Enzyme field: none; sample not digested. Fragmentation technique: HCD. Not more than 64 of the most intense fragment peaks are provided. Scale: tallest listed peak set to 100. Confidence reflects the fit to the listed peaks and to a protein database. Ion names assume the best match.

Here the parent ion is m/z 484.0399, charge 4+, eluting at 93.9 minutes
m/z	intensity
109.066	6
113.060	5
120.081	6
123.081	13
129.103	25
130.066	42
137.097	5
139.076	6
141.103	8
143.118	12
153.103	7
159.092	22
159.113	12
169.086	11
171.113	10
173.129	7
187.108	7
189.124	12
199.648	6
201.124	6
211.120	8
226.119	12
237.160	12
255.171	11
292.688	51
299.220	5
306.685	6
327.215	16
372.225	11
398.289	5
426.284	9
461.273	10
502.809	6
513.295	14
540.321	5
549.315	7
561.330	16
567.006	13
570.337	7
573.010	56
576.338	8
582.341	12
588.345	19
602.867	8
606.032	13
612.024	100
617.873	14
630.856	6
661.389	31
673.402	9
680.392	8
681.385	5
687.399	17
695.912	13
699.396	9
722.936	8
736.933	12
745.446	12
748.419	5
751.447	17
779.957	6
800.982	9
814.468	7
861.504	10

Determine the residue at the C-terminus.
It is alanine (A).

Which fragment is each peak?
y2 +VA: 189.124
y5 +KGS: 461.273
y10^2: 561.330
y11^2 +L: 617.873
y12^2 +S: 661.389
y15^3 +RVW: 588.345
y16^3 +A: 612.024
b2 +VA: 171.113
b3 +R: 327.215
b4 +V: 426.284
b5^2 +W: 306.685
b6 +S: 699.396
b11^2: 680.392
b12^2 +I: 736.933
b13^2 +K: 800.982
b15^3 +GS: 582.341
b2-H2O: 153.103
b6-H2O: 681.385
a2: 143.118
a3: 299.220
a4: 398.289
int(SV-CO): 159.113
int(SL-CO): 173.129
int(SV): 187.108
int(SL): 201.124
int(KGSV): 372.225
int(ARVW): 513.295
imm F: 120.081
imm W: 159.092

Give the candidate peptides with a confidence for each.
VARVWSLMRFLIKGSVA (very high)

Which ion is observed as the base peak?
The identity of the m/z 612.024 peak is y16^3: the last 16 residues (ARVWSLMRFLIKGSVA), charge 3+.

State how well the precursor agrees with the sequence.
The calculated m/z is 484.0356, so the error is +9.0 ppm.

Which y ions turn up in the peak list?
y2, y5, y10, y11, y12, y15 and y16.

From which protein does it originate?
MICOS complex subunit MIC13 (Micos13, Q8R404), residues 2 to 18.